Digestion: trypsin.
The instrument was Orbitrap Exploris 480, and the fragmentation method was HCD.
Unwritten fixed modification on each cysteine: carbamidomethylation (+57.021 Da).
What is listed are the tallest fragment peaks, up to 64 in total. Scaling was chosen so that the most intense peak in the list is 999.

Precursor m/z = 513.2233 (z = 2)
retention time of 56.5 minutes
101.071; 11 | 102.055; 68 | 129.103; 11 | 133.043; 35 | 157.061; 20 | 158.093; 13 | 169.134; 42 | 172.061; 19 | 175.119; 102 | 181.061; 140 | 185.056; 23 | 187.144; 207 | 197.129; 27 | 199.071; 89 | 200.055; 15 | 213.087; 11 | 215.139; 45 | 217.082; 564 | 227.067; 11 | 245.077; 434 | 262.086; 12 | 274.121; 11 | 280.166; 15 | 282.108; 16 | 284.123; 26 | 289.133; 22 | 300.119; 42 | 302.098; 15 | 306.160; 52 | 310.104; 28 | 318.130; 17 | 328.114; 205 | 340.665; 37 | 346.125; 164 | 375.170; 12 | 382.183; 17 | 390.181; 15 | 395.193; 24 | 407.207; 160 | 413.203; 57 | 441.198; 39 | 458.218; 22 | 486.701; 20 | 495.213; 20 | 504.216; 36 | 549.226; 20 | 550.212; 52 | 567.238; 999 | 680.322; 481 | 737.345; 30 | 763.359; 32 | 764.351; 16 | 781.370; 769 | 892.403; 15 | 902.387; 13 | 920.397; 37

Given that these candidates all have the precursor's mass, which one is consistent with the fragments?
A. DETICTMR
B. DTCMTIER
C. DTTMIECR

A
Counting the matched b and y ions gives 10 for A, 2 for B and 3 for C.

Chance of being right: 0.99
Identified fragments:
* 102.055 = immonium E
* 133.043 = immonium C(cam)
* 158.093 = y1-NH3
* 175.119 = y1
* 187.144 = int. TI-CO
* 197.129 = int. TI-H2O
* 215.139 = int. TI
* 217.082 = a2
* 227.067 = b2-H2O
* 245.077 = b2
* 262.086 = int. CT
* 274.121 = int. IC
* 284.123 = y4 2+
* 289.133 = y2-NH3
* 306.160 = y2
* 318.130 = a3
* 328.114 = b3-H2O
* 340.665 = y5 2+
* 346.125 = b3
* 375.170 = int. TIC
* 382.183 = y6-H2O 2+
* 390.181 = y3-NH3
* 407.207 = y3
* 441.198 = b4-H2O
* 504.216 = p-H2O 2+
* 549.226 = y4-H2O
* 550.212 = y4-NH3
* 567.238 = y4
* 680.322 = y5
* 763.359 = y6-H2O
* 764.351 = y6-NH3
* 781.370 = y6
* 892.403 = y7-H2O